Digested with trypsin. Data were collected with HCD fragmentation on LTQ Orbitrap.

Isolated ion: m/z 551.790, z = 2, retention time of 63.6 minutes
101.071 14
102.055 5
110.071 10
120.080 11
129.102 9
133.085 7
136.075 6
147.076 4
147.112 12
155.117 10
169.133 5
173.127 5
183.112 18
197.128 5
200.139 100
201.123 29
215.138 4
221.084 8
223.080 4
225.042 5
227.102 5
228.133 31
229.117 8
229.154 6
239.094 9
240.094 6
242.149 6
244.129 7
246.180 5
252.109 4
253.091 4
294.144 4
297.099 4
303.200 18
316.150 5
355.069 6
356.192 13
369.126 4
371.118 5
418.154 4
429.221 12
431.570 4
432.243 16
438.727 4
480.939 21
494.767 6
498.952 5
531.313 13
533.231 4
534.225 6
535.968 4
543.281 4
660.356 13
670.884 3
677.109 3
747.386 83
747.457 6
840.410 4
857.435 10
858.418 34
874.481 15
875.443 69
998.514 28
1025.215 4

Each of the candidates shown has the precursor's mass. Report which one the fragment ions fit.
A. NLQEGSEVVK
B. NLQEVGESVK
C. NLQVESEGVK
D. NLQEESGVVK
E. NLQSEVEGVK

E

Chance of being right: 99%
Identified fragments: 101.071 imm Q | 102.055 imm E | 129.102 y1-18 | 147.112 y1 | 200.139 a2 | 201.123 internal EV-28 | 228.133 b2 | 229.117 internal EV | 229.154 y2-17 | 242.149 internal LQ | 246.180 y2 | 303.200 y3 | 316.150 internal SEV | 356.192 b3 | 429.221 y8-18^2+ | 432.243 y4 | 494.767 y9^2+ | 531.313 y5 | 660.356 y6 | 747.386 y7 | 857.435 y8-18 | 858.418 y8-17 | 875.443 y8